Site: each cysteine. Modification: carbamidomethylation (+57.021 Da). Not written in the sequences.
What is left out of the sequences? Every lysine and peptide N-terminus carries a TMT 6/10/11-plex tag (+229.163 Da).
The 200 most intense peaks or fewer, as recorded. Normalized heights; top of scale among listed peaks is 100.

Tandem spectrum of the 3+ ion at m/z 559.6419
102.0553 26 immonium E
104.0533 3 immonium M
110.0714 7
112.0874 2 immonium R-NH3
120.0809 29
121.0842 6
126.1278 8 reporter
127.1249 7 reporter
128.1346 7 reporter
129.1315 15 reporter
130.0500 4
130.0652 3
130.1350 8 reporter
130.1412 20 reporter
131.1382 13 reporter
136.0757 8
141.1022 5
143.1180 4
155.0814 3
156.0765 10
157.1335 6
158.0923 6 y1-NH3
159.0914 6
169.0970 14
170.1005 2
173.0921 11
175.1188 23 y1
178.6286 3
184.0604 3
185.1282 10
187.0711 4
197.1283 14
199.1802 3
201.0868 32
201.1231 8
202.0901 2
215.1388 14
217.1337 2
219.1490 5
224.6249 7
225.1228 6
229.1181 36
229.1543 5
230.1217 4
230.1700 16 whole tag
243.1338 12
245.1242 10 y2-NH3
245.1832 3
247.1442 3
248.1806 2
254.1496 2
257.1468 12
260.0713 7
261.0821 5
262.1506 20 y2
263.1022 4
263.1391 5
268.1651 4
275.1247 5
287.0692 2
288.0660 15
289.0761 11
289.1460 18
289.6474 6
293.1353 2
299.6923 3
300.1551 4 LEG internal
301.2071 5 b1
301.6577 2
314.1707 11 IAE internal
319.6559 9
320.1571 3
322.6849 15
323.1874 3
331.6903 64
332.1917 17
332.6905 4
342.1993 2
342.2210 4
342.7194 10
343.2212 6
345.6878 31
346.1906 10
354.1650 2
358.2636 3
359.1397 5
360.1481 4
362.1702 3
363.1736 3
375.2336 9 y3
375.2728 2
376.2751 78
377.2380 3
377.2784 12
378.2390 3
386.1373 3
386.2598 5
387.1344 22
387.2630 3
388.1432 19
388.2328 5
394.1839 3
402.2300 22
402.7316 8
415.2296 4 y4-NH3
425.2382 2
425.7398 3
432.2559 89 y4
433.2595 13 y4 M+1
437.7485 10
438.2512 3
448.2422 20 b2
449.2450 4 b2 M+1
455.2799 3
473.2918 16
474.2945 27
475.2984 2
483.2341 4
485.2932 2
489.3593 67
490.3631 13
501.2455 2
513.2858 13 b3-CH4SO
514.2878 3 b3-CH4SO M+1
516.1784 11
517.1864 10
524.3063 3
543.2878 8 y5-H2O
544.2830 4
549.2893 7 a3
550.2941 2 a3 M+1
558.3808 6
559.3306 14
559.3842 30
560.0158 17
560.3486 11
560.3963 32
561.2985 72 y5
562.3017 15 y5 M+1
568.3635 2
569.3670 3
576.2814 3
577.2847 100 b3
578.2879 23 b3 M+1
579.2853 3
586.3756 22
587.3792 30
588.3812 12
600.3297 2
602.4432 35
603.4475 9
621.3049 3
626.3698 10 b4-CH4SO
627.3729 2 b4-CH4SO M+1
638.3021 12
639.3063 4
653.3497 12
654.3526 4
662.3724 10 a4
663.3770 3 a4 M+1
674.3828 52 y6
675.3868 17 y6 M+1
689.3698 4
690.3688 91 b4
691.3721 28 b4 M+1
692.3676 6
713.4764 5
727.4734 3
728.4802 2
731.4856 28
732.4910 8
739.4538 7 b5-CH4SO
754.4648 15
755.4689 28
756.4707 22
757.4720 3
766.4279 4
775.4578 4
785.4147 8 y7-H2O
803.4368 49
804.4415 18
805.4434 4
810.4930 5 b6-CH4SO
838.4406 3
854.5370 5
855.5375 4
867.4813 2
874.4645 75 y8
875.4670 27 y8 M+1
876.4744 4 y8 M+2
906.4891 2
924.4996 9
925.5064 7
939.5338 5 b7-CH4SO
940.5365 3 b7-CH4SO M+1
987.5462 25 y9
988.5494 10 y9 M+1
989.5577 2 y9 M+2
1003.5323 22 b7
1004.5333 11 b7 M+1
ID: AM[Oxidation]EIIAELEGLSR
How sure: 0.99
Formula: C69[13C]4H126N17[15N]O24S; Mass error: +1.3 ppm; Bonds covered: 11 of 12; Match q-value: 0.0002; From protein: Anthranilate synthase component I family protein (DQK91_05025, A0A6P1ZKA9); Protein's organism: Oceanidesulfovibrio marinus; Precursor neutral mass: 1675.904 Da

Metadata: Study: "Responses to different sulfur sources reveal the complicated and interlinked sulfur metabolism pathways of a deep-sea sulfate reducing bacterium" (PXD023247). The sample was obtained from Oceanidesulfovibrio marinus. Sample conditions: run type: fraction series; strain: CS1; material: cells. The peptides come from proteins digested with trypsin. Spectra were recorded on Q Exactive Plus using HCD fragmentation.